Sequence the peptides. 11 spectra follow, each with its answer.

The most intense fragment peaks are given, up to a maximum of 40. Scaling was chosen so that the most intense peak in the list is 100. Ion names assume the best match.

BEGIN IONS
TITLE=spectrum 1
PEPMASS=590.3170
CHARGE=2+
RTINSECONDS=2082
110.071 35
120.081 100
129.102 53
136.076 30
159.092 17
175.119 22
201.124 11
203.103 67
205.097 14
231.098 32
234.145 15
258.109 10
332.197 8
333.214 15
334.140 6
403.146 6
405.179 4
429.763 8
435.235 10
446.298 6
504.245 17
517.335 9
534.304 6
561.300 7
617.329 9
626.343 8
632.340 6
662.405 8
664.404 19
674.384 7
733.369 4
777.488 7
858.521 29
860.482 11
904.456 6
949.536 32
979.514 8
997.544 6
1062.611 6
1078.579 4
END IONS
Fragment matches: 120.081 = imm. F, 129.102 = y1-18, 203.103 = a2, 231.098 = b2, 234.145 = y2, 332.197 = internal-IFA, 333.214 = y3, 403.146 = b4, 446.298 = y4, 517.335 = y5, 664.404 = y6, 777.488 = y7, 949.536 = y9, 1078.579 = y10
Candidate: TEGDIFAIVSK [99%]
Molecular formula: C53H86N12O18
Bond coverage: 8 of 10

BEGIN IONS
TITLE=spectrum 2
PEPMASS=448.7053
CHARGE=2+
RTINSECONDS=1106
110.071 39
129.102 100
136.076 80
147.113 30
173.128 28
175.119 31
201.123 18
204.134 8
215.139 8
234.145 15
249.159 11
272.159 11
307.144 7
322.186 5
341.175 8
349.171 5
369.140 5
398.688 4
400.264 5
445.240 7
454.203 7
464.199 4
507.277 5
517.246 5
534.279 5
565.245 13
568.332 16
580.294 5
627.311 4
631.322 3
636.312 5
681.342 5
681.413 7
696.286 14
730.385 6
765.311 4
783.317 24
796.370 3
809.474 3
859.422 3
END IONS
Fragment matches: 129.102 = y1-18, 147.113 = y1, 173.128 = a2, 201.123 = b2, 234.145 = y2, 349.171 = y3, 464.199 = y4, 565.245 = y5, 696.286 = y6, 765.311 = y7-18, 783.317 = y7
Candidate: LSMTDDSK [99%]
Molecular formula: C35H61N9O16S
Bond coverage: 7 of 7

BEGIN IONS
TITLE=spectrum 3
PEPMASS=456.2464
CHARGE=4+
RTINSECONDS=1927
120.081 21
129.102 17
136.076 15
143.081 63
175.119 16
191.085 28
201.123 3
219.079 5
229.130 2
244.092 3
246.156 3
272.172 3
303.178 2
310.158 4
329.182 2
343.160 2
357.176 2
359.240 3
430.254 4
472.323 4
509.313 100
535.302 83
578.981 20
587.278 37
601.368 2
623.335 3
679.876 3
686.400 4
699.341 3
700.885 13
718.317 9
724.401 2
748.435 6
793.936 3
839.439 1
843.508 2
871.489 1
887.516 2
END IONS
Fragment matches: 120.081 = imm. F, 175.119 = y1, 191.085 = a2, 219.079 = b2, 229.130 = y2-17, 246.156 = y2, 359.240 = y3, 430.254 = y10^3, 472.323 = y4, 509.313 = y8^2, 535.302 = y13^3, 578.981 = y14^3, 601.368 = y5, 700.885 = y11-17^2, 748.435 = y6, 793.936 = y13-17^2, 887.516 = y7-17
Candidate: SMSVERDIRFELLAR [99%]
Molecular formula: C78H132N24O24S
Bond coverage: 10 of 14

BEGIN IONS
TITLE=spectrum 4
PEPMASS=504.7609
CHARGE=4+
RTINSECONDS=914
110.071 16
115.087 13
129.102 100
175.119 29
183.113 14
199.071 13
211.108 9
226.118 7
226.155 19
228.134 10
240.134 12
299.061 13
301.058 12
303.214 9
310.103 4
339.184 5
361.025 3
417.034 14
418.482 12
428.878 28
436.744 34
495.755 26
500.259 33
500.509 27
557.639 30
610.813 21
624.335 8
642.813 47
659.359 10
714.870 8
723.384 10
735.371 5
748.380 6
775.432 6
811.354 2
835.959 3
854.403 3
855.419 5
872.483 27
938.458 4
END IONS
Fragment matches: 175.119 = y1, 199.071 = b2-18, 303.214 = y2, 418.482 = y14^4, 436.744 = y7^2, 500.259 = p-18^4, 500.509 = p-17^4, 557.639 = y14^3, 659.359 = y11^2, 714.870 = y12-17^2, 723.384 = y12^2, 775.432 = y6, 835.959 = y14^2, 872.483 = y7
Candidate: ESEPKQSTEKPEETLKR [90%]
Molecular formula: C84H142N24O33
Bond coverage: 7 of 16

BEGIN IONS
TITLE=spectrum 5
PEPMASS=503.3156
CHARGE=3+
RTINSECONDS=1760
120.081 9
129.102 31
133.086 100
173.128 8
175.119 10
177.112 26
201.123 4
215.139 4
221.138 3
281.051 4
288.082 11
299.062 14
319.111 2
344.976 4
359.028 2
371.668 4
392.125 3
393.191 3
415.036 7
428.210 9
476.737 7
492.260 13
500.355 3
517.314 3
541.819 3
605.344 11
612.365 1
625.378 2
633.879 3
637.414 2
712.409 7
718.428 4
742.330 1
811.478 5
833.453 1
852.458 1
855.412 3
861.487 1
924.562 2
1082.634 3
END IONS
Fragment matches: 175.119 = y1, 541.819 = y10^2, 625.378 = y5, 633.879 = y12^2, 712.409 = y6, 811.478 = y7, 924.562 = y8, 1082.634 = y10
Candidate: LKALGTLVSHVTLR [90%]
Molecular formula: C68H122N20O18
Bond coverage: 7 of 13

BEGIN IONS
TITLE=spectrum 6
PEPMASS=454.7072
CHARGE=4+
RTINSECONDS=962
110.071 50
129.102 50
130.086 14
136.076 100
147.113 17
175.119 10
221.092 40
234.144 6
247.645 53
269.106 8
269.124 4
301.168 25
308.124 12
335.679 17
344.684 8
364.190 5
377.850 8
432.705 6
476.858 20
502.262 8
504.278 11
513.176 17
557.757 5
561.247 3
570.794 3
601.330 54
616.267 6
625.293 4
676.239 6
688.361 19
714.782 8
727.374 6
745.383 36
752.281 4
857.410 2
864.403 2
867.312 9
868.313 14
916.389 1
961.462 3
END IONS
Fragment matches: 110.071 = imm. H, 129.102 = y1-18, 130.086 = y1-17, 136.076 = imm. Y, 147.113 = y1, 269.106 = b2, 476.858 = b11^3, 502.262 = y8^2, 513.176 = b4, 570.794 = y9^2, 676.239 = b5, 714.782 = b11^2
Candidate: HMEDYHTDRQDIQK [90%]
Molecular formula: C75H114N24O27S
Bond coverage: 6 of 13

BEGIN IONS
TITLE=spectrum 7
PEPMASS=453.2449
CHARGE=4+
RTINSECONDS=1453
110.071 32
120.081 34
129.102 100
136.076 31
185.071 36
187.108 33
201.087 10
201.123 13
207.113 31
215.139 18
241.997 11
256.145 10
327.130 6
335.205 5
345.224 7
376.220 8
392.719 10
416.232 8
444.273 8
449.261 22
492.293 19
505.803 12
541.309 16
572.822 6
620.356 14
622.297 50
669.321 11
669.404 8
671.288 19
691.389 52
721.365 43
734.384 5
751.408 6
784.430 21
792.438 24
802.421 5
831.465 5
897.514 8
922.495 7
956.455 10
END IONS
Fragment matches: 110.071 = imm. H, 129.102 = y1-18, 187.108 = a2, 327.130 = internal-PDN, 335.205 = y6^2, 392.719 = y7^2, 449.261 = y8^2, 505.803 = y9^2, 541.309 = y5, 669.321 = b6, 669.404 = y6, 734.384 = y13^2, 784.430 = y7, 897.514 = y8
Candidate: DVKPDNMLLDKSGHLK [90%]
Molecular formula: C78H132N22O25S
Bond coverage: 7 of 15

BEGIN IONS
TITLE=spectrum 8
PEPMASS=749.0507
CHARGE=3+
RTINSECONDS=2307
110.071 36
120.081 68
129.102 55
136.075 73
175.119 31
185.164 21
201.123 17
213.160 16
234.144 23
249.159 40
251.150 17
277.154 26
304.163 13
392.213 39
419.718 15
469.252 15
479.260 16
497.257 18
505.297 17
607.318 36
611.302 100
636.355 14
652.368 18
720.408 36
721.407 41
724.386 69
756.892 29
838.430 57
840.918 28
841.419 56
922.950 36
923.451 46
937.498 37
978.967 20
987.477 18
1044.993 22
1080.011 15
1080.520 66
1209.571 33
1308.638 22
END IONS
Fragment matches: 110.071 = imm. H, 120.081 = b2-17^2, 175.119 = y1, 277.154 = b5-17^2, 304.163 = y5^2, 419.718 = b7^2, 469.252 = b8^2, 607.318 = y5, 720.408 = y6, 838.430 = b7, 937.498 = b8, 1308.638 = y11
Candidate: VRSNIHMVLC[Carbamidomethyl]MSPIGEVFR [90%]
Molecular formula: C97H161N29O26S3
Bond coverage: 5 of 18

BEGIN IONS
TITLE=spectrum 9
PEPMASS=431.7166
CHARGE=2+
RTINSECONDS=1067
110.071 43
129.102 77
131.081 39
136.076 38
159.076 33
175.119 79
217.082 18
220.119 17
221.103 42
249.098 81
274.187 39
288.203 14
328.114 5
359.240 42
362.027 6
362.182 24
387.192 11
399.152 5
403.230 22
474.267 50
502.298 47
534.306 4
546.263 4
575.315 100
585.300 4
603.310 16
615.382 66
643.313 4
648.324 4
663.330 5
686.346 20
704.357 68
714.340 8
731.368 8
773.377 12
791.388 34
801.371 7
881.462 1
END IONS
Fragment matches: 131.081 = a2, 159.076 = b2, 175.119 = y1, 217.082 = internal-SE, 288.203 = y2, 359.240 = y3, 387.192 = y7-18^2, 474.267 = y4, 575.315 = y5, 686.346 = y6-18, 704.357 = y6, 773.377 = y7-18, 791.388 = y7
Candidate: ASETDALR [99%]
Molecular formula: C34H59N11O15
Bond coverage: 7 of 7

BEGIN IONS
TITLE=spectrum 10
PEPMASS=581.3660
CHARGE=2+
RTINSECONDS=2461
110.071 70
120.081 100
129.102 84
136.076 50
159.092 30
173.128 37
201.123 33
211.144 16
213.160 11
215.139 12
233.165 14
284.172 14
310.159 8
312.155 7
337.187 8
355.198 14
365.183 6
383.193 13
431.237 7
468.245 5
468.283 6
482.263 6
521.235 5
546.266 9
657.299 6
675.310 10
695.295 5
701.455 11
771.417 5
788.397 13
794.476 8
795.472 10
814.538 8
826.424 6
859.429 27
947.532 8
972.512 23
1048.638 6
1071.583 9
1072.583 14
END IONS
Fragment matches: 120.081 = imm. F, 129.102 = y1-18, 173.128 = a2, 201.123 = b2, 701.455 = y6, 814.538 = y7, 1048.638 = y9
Candidate: LSFLLLQSIK [90%]
Molecular formula: C56H96N12O14
Bond coverage: 4 of 9

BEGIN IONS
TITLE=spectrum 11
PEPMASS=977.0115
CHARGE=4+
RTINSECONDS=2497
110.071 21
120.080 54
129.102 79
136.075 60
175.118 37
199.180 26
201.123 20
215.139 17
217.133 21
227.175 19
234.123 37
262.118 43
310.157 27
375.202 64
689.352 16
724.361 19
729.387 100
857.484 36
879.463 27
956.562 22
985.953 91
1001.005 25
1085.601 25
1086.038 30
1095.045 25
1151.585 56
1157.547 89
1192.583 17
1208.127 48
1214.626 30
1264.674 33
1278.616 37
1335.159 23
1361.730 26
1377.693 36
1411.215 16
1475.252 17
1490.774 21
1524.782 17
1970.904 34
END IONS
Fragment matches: 120.080 = imm. F, 136.075 = imm. Y, 175.118 = y1, 199.180 = internal-LL-28, 201.123 = internal-SL, 215.139 = internal-LT, 227.175 = internal-LL, 689.352 = y11^2, 729.387 = y6, 857.484 = y7, 879.463 = b15^2, 956.562 = y8, 1001.005 = b17^2, 1085.601 = y9, 1086.038 = b19-18^2, 1095.045 = b19^2, 1151.585 = b20^2, 1208.127 = b21^2, 1214.626 = y10, 1264.674 = b22^2, 1377.693 = y11, 1475.252 = b25^2, 1490.774 = y12, 1524.782 = b26^2
Candidate: IRDLLPVMC[Carbamidomethyl]DRAGFIQDTSLILYEEVKPNLTER [90%]
Molecular formula: C172H282N46O53S2
Bond coverage: 12 of 32

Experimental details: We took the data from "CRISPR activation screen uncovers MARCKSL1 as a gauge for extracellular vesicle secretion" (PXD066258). Source species: Homo sapiens. Enzyme: trypsin. Which fragmentation method? HCD.